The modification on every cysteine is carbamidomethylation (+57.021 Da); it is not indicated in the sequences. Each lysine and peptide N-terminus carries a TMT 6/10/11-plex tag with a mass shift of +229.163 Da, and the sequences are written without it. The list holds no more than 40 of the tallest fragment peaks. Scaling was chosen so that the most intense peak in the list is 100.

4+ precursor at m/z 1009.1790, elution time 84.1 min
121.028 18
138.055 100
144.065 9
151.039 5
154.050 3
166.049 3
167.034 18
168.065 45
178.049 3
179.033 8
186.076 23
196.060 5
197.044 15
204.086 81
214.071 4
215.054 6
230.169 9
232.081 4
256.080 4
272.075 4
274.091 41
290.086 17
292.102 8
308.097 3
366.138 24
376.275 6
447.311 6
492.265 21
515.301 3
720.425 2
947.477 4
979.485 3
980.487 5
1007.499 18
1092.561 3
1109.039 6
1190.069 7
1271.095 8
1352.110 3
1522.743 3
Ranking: no peptide assigned

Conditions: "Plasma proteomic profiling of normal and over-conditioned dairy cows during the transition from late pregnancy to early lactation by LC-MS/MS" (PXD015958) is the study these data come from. Taxonomy: Bos taurus. Sample conditions: strain: Holstein; material: blood plasma. Protease for the digest: trypsin. Instrument of acquisition: Q Exactive Plus.